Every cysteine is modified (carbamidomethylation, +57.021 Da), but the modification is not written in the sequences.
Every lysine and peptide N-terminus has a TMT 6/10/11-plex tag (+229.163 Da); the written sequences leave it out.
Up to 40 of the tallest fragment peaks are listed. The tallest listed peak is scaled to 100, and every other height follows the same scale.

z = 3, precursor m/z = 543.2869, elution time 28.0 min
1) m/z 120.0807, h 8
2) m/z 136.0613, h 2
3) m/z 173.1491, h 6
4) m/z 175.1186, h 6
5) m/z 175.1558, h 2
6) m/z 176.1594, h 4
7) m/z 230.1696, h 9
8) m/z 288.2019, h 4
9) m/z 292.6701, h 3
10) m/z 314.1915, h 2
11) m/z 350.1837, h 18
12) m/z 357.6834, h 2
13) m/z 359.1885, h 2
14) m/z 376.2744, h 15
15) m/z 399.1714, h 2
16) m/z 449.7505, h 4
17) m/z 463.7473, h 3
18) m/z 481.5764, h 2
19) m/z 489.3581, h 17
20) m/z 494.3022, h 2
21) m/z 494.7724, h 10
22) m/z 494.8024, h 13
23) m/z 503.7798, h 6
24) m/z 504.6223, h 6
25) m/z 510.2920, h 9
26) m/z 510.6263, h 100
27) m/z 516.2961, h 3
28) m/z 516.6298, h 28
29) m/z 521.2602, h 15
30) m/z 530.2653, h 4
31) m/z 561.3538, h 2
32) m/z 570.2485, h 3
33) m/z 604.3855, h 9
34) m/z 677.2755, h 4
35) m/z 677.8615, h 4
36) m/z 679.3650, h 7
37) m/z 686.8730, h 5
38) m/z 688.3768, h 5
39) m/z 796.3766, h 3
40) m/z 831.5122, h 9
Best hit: S[+79.9663]REDGGLDLK
Posterior probability: 99%
PTMs: phosphorylation on S1 | Elemental formula: C60[13C]8H117N16[15N]2O25P | Precursor error: +0.3 ppm | Backbone bonds with an ion: 4 of 9 | Protein match: Solute carrier family 38 member 10 isoform X2 (slc38a10, A0A8M6Z226) | Protein's organism: Danio rerio | Neutral mass: 1626.839 Da | Order taken from the database: S1-D4, G5-L7
Peak annotations: [(230.1696, "cleaved tag"), (292.6701, "b3-H3PO4^2"), (350.1837, "b4-H3PO4^2"), (376.2744, "y1"), (399.1714, "b4^2"), (463.7473, "b7-H3PO4^2"), (489.3581, "y2"), (510.6263, "p-H3PO4^3"), (521.2602, "b8-H3PO4^2"), (570.2485, "b8^2"), (604.3855, "y3"), (831.5122, "y6")]

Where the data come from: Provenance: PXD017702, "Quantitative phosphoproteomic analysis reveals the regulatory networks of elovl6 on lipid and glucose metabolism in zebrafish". Species sampled: Danio rerio. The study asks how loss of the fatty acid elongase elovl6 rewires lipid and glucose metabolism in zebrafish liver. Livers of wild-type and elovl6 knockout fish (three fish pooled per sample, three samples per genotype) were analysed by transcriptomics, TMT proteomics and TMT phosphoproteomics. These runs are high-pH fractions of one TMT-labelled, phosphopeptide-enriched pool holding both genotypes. Experimental condition: material: liver; extract: IMAC phosphopeptide enrichment; tmt mix: wild type and elovl6 knockout livers. The proteins underwent trypsin digestion. Fragmentation was carried out by HCD, with Q Exactive Plus as the instrument.